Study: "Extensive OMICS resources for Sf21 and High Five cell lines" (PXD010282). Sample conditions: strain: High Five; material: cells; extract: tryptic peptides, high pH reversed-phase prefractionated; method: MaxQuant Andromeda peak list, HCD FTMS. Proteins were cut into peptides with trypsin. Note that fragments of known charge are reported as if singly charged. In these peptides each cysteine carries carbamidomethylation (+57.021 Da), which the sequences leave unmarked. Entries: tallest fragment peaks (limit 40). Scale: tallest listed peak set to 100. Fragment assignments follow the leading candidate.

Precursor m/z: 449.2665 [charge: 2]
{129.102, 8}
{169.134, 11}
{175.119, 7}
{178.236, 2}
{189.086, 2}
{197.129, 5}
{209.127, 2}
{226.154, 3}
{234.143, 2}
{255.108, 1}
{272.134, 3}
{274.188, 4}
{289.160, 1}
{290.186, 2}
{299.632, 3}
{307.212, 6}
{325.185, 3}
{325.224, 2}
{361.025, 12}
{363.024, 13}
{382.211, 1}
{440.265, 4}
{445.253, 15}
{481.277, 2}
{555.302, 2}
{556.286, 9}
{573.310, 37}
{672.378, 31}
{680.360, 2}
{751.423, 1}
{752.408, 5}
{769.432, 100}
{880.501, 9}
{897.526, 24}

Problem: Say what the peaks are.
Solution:
- 175.119: y1
- 289.160: y2
- 445.253: y4
- 573.310: y5
- 672.378: y6
- 769.432: y7
- 226.154: b2
- 325.224: b3
- 272.134: y2-NH3
- 556.286: y5-NH3
- 752.408: y7-NH3
- 209.127: b2-NH3
- 307.212: b3-H2O
- 440.265: parent-H2O²⁺
- 897.526: parent
- 169.134: PV-CO internal
- 197.129: PV internal
- 325.185: PVQ internal
- 382.211: PVQG internal
- 481.277: PVQGV internal

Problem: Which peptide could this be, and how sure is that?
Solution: KPVQGVNR
Chance of being right: 99%